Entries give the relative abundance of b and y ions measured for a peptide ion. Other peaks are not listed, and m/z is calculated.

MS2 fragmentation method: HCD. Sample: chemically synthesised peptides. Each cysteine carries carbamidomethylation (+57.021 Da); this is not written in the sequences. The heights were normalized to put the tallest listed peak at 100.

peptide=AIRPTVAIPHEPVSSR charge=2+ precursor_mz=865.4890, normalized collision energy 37
m/z:175.119, abundance:41, ann:y1; m/z:185.128, abundance:20, ann:b2; m/z:341.230, abundance:79, ann:b3; m/z:545.304, abundance:100, ann:y5; m/z:593.341, abundance:17, ann:b11^2+
m/z:641.867, abundance:12, ann:b12^2+; m/z:709.436, abundance:17, ann:b7; m/z:822.520, abundance:66, ann:b8; m/z:908.458, abundance:92, ann:y8; m/z:1021.543, abundance:12, ann:y9
m/z:1092.580, abundance:15, ann:y10; m/z:1185.674, abundance:44, ann:b11; m/z:1389.749, abundance:79, ann:y13

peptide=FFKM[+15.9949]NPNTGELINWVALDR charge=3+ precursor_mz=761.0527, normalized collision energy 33
m/z:175.119, abundance:29, ann:y1; m/z:290.146, abundance:9, ann:y2; m/z:295.144, abundance:7, ann:b2; m/z:403.230, abundance:11, ann:y3; m/z:423.239, abundance:3, ann:b3
m/z:448.210, abundance:2, ann:b7^2+; m/z:474.267, abundance:58, ann:y4; m/z:498.734, abundance:3, ann:b8^2+; m/z:570.274, abundance:4, ann:b4; m/z:573.336, abundance:56, ann:y5
m/z:591.766, abundance:14, ann:b10^2+; m/z:684.317, abundance:13, ann:b5; m/z:759.415, abundance:49, ann:y6; m/z:781.370, abundance:1, ann:b6; m/z:856.442, abundance:11, ann:y15^2+
m/z:873.458, abundance:100, ann:y7; m/z:895.413, abundance:4, ann:b7; m/z:986.542, abundance:35, ann:y8; m/z:996.461, abundance:2, ann:b8; m/z:1099.626, abundance:13, ann:y9
m/z:1182.525, abundance:10, ann:b10; m/z:1228.668, abundance:5, ann:y10; m/z:1285.690, abundance:8, ann:y11; m/z:1295.609, abundance:6, ann:b11; m/z:1386.738, abundance:2, ann:y12

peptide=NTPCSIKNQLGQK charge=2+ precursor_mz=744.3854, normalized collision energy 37
m/z:147.113, abundance:100, ann:y1; m/z:216.098, abundance:60, ann:b2; m/z:332.193, abundance:58, ann:y3; m/z:445.277, abundance:27, ann:y4; m/z:588.314, abundance:51, ann:y10^2+
m/z:636.840, abundance:82, ann:y11^2+; m/z:687.364, abundance:91, ann:y12^2+; m/z:687.378, abundance:91, ann:y6; m/z:815.473, abundance:86, ann:y7; m/z:1015.589, abundance:63, ann:y9
m/z:1175.620, abundance:42, ann:y10; m/z:1272.673, abundance:49, ann:y11

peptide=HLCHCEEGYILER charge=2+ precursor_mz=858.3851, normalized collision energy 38
m/z:175.119, abundance:56, ann:y1; m/z:251.150, abundance:100, ann:b2; m/z:304.162, abundance:10, ann:y2; m/z:411.181, abundance:20, ann:b3; m/z:417.246, abundance:15, ann:y3
m/z:483.681, abundance:3, ann:b7^2+; m/z:512.192, abundance:16, ann:b8^2+; m/z:530.330, abundance:12, ann:y4; m/z:548.240, abundance:7, ann:b4; m/z:593.724, abundance:7, ann:b9^2+
m/z:653.298, abundance:22, ann:y10^2+; m/z:693.393, abundance:6, ann:y5; m/z:708.270, abundance:4, ann:b5; m/z:733.314, abundance:12, ann:y11^2+; m/z:750.414, abundance:57, ann:y6
m/z:789.856, abundance:7, ann:y12^2+; m/z:837.313, abundance:4, ann:b6; m/z:879.457, abundance:33, ann:y7; m/z:966.356, abundance:3, ann:b7; m/z:1008.500, abundance:40, ann:y8
m/z:1023.377, abundance:6, ann:b8; m/z:1168.530, abundance:89, ann:y9; m/z:1186.440, abundance:9, ann:b9; m/z:1299.525, abundance:3, ann:b10; m/z:1305.589, abundance:57, ann:y10
m/z:1465.620, abundance:73, ann:y11; m/z:1578.704, abundance:13, ann:y12

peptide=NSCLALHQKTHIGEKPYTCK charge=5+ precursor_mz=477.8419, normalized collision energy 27
m/z:147.113, abundance:20, ann:y1; m/z:202.082, abundance:42, ann:b2; m/z:307.143, abundance:11, ann:y2; m/z:334.657, abundance:60, ann:y5^2+; m/z:398.705, abundance:7, ann:y6^2+
m/z:408.191, abundance:17, ann:y3; m/z:411.541, abundance:7, ann:y10^3+; m/z:445.224, abundance:18, ann:y11^3+; m/z:463.226, abundance:66, ann:y7^2+; m/z:487.922, abundance:10, ann:y12^3+
m/z:491.737, abundance:53, ann:y8^2+; m/z:530.600, abundance:15, ann:b14^3+; m/z:530.608, abundance:15, ann:y13^3+; m/z:548.279, abundance:72, ann:y9^2+; m/z:576.295, abundance:85, ann:y14^3+
m/z:577.293, abundance:20, ann:b10^2+; m/z:613.989, abundance:56, ann:y15^3+; m/z:616.808, abundance:11, ann:y10^2+; m/z:637.668, abundance:100, ann:y16^3+; m/z:667.332, abundance:15, ann:y11^2+
m/z:668.307, abundance:45, ann:y5; m/z:675.363, abundance:96, ann:y17^3+; m/z:795.396, abundance:17, ann:b14^2+; m/z:795.409, abundance:17, ann:y13^2+

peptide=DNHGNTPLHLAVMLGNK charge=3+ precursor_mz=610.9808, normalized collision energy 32
m/z:147.113, abundance:36, ann:y1; m/z:216.134, abundance:1, ann:y4^2+; m/z:230.077, abundance:6, ann:b2; m/z:261.156, abundance:28, ann:y2; m/z:318.177, abundance:47, ann:y3
m/z:320.128, abundance:3, ann:b6^2+; m/z:367.136, abundance:32, ann:b3; m/z:368.654, abundance:7, ann:b7^2+; m/z:424.158, abundance:10, ann:b4; m/z:431.261, abundance:34, ann:y4
m/z:491.779, abundance:53, ann:y9^2+; m/z:493.726, abundance:100, ann:b9^2+; m/z:538.200, abundance:14, ann:b5; m/z:548.321, abundance:1, ann:y10^2+; m/z:550.268, abundance:47, ann:b10^2+
m/z:562.302, abundance:36, ann:y5; m/z:585.786, abundance:77, ann:b11^2+; m/z:596.847, abundance:15, ann:y11^2+; m/z:635.320, abundance:56, ann:b12^2+; m/z:639.248, abundance:37, ann:b6
m/z:647.371, abundance:5, ann:y12^2+; m/z:661.370, abundance:31, ann:y6; m/z:700.841, abundance:14, ann:b13^2+; m/z:704.392, abundance:3, ann:y13^2+; m/z:732.407, abundance:85, ann:y7
m/z:732.903, abundance:30, ann:y14^2+; m/z:736.301, abundance:3, ann:b7; m/z:757.383, abundance:5, ann:b14^2+; m/z:785.893, abundance:3, ann:b15^2+; m/z:801.433, abundance:9, ann:y15^2+
m/z:845.491, abundance:61, ann:y8; m/z:849.385, abundance:62, ann:b8; m/z:982.550, abundance:15, ann:y9; m/z:986.444, abundance:5, ann:b9; m/z:1095.634, abundance:3, ann:y10
m/z:1099.528, abundance:2, ann:b10; m/z:1170.565, abundance:2, ann:b11; m/z:1192.687, abundance:4, ann:y11; m/z:1269.633, abundance:2, ann:b12

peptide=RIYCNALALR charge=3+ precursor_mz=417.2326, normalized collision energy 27
m/z:175.119, abundance:24, ann:y1; m/z:180.124, abundance:1, ann:y3^2+; m/z:217.132, abundance:2, ann:b3^2+; m/z:236.666, abundance:3, ann:y4^2+; m/z:270.192, abundance:12, ann:b2
m/z:272.184, abundance:1, ann:y5^2+; m/z:288.203, abundance:15, ann:y2; m/z:297.147, abundance:9, ann:b4^2+; m/z:354.168, abundance:5, ann:b5^2+; m/z:359.240, abundance:100, ann:y3
m/z:389.687, abundance:17, ann:b6^2+; m/z:433.256, abundance:40, ann:b3; m/z:446.229, abundance:1, ann:b7^2+; m/z:472.324, abundance:81, ann:y4; m/z:543.361, abundance:17, ann:y5
m/z:593.286, abundance:21, ann:b4; m/z:657.404, abundance:8, ann:y6; m/z:707.329, abundance:46, ann:b5; m/z:778.366, abundance:24, ann:b6

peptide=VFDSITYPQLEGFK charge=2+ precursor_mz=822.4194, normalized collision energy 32
m/z:147.113, abundance:4, ann:y1; m/z:247.144, abundance:24, ann:b2; m/z:294.181, abundance:2, ann:y2; m/z:351.203, abundance:12, ann:y3; m/z:362.171, abundance:17, ann:b3
m/z:409.724, abundance:1, ann:y7^2+; m/z:449.203, abundance:13, ann:b4; m/z:480.245, abundance:13, ann:y4; m/z:593.329, abundance:13, ann:y5; m/z:663.335, abundance:2, ann:b6
m/z:721.388, abundance:3, ann:y6; m/z:818.441, abundance:100, ann:y7; m/z:826.398, abundance:1, ann:b7; m/z:981.504, abundance:32, ann:y8; m/z:1082.552, abundance:67, ann:y9
m/z:1195.636, abundance:10, ann:y10; m/z:1282.668, abundance:9, ann:y11; m/z:1397.695, abundance:18, ann:y12; m/z:1544.763, abundance:1, ann:y13

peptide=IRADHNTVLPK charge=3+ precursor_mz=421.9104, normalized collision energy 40
m/z:147.113, abundance:39, ann:y1; m/z:244.166, abundance:83, ann:y2; m/z:270.192, abundance:6, ann:b2; m/z:297.161, abundance:37, ann:b5^2+; m/z:354.183, abundance:100, ann:b6^2+
m/z:357.250, abundance:13, ann:y3; m/z:404.707, abundance:79, ann:b7^2+; m/z:454.241, abundance:7, ann:b8^2+; m/z:456.257, abundance:75, ann:b4; m/z:593.315, abundance:44, ann:b5
m/z:707.358, abundance:7, ann:b6; m/z:808.406, abundance:4, ann:b7; m/z:907.474, abundance:3, ann:b8

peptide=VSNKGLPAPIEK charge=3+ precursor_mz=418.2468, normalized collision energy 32
m/z:147.113, abundance:13, ann:y1; m/z:187.108, abundance:7, ann:b2; m/z:243.650, abundance:18, ann:y4^2+; m/z:276.155, abundance:35, ann:y2; m/z:301.151, abundance:1, ann:b3
m/z:327.695, abundance:22, ann:y6^2+; m/z:348.706, abundance:2, ann:b7^2+; m/z:384.224, abundance:1, ann:b8^2+; m/z:389.239, abundance:11, ann:y3; m/z:429.246, abundance:6, ann:b4
m/z:476.795, abundance:5, ann:y9^2+; m/z:486.292, abundance:100, ann:y4; m/z:533.816, abundance:2, ann:y10^2+; m/z:557.329, abundance:20, ann:y5; m/z:577.332, abundance:6, ann:y11^2+
m/z:599.351, abundance:23, ann:b6; m/z:654.382, abundance:53, ann:y6; m/z:767.466, abundance:6, ann:y7; m/z:824.488, abundance:13, ann:y8; m/z:952.583, abundance:3, ann:y9